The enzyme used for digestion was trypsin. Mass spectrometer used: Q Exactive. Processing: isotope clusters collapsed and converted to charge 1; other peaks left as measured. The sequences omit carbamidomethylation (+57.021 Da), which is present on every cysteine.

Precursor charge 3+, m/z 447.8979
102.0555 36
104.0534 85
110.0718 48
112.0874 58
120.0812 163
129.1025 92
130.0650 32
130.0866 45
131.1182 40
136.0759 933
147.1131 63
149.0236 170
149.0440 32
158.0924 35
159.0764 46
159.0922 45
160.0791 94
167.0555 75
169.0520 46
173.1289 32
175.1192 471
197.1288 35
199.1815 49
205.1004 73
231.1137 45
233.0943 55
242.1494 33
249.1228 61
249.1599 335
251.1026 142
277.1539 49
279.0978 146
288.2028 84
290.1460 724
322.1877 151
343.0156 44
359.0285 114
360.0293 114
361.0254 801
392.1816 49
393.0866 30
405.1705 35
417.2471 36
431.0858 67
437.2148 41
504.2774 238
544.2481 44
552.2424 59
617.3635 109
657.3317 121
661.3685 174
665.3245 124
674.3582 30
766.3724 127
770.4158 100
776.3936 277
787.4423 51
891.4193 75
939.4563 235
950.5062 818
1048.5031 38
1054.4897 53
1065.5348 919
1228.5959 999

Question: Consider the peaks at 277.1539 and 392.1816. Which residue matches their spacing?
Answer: The peaks are 115.0277 apart, matching aspartate (D) with residue mass 115.0269.

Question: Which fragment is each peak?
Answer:
m/z 175.12: y1
m/z 290.15: y2
m/z 405.17: y3
m/z 674.36: y5
m/z 787.44: y6
m/z 950.51: y7
m/z 1065.53: y8
m/z 1228.60: y9
m/z 277.15: b2
m/z 392.18: b3
m/z 158.09: y1-NH3
m/z 544.25: y4-NH3
m/z 657.33: y5-NH3
m/z 770.42: y6-NH3
m/z 1048.50: y8-NH3
m/z 249.16: a2
m/z 251.10: int(YD-CO)
m/z 279.10: int(YD)
m/z 112.09: Imm-R-NH3
m/z 136.08: Imm-Y

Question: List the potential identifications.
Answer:
1. LYDYLLRDDR | confident, 99%